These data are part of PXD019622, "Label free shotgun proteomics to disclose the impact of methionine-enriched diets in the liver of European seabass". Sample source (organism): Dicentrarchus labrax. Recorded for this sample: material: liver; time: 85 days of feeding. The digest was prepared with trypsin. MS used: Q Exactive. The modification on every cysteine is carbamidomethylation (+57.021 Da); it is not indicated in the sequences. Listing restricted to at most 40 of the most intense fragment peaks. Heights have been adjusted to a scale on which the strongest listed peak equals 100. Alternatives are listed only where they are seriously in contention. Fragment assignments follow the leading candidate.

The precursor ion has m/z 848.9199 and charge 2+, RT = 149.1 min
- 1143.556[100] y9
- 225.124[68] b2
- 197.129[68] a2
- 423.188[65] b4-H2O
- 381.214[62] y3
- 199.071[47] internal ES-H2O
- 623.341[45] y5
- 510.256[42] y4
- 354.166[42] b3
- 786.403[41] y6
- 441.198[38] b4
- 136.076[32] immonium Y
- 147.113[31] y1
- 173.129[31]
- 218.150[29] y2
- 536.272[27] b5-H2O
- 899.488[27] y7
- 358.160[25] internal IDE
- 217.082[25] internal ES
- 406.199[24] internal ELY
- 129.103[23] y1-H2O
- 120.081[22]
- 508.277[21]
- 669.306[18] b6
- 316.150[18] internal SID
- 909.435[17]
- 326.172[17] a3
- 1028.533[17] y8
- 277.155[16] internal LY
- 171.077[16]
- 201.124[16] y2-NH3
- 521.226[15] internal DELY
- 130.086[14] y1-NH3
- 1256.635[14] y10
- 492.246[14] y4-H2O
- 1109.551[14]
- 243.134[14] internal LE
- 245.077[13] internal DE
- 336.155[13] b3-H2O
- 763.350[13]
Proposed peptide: (pyro)-QLESIDELYLEYAK
Estimated probability: 99%
PTMs: cyclisation to pyroglutamate on the N-terminus
Calculated mass: 1695.8243 Da
Cleavages seen: 12 of 13
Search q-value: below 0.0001
Source protein: Actinin alpha 4 (actn4, A0A8C4H958)
Organism: Dicentrarchus labrax